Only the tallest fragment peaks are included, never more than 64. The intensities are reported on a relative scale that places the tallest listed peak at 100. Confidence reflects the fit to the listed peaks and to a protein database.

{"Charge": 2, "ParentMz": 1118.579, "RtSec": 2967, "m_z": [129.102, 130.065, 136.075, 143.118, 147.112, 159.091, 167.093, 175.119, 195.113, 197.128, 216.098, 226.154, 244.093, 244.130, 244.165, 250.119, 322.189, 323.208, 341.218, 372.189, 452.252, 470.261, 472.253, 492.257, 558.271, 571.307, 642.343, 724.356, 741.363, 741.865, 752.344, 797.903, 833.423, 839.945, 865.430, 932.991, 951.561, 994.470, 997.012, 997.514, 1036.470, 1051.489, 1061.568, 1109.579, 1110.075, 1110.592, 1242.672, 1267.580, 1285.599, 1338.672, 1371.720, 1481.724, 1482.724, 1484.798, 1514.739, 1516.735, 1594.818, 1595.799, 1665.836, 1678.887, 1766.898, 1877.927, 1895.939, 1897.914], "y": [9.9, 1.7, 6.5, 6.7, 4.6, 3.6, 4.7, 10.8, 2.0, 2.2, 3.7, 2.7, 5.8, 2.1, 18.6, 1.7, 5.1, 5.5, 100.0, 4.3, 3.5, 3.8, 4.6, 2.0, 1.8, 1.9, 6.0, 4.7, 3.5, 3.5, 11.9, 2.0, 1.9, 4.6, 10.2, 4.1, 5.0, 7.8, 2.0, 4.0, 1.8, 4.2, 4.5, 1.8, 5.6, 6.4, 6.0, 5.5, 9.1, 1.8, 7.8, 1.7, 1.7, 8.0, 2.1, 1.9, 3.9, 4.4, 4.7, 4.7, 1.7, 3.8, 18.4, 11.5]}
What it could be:
1. DKQWH[+57.0215]LEGSFPVLATEPPK (90%)
Mods: carbamidomethylation on H5
Calculated mass: 2235.1324 Da
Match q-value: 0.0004
Protein match: Beta-crystallin B1 (CRYBB1, P53674)
Location: 234-252
Species: Homo sapiens
Measured neutral mass: 2235.143 Da
Marked peaks: 341.218 = y3+, 244.165 = y2+, 1895.939 = b16+, 752.344 = b5+, 865.430 = b6+, 129.102 = y1-H2O+, 1285.599 = b10+, 1484.798 = y14+, 994.470 = b7+, 1371.720 = y13+, 642.343 = y6+, 1242.672 = y12+, 1110.075 = p-NH3++, 323.208 = y3-H2O+, 1267.580 = b10-H2O+, 951.561 = y9+, 1665.836 = b14+, 724.356 = a5+, 1678.887 = y15+, 839.945 = y15++, 147.112 = y1+, 372.189 = b3+, 1051.489 = b8+, 932.991 = y16++, 997.514 = b17++ 13C, 1594.818 = b13+, 470.261 = y4+, 1877.927 = b16-H2O+, 159.091 = immonium W, 741.865 = b12++ 13C, 741.363 = b12++, 452.252 = y4-H2O+, 226.154 = y2-H2O+, 197.128 = int. PV, 244.130 = b2+, 195.113 = int. PP, 997.012 = b17++, 797.903 = b13++, 833.423 = b14++, 571.307 = y5+, 1109.579 = p-H2O++, 558.271 = b4+, 1482.724 = b12+ 13C, 1481.724 = b12+, 1766.898 = b15+

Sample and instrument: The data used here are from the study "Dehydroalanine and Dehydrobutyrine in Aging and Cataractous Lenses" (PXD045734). The sample analysed here came from Homo sapiens. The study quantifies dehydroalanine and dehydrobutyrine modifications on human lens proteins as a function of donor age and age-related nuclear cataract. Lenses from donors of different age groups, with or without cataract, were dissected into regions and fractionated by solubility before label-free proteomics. Conditions of this sample: material: lens fiber cells; extract: urea-insoluble fraction; lens region: inner nucleus. The peptides result from digestion with trypsin. Fragmentation: HCD; instrument: Q Exactive.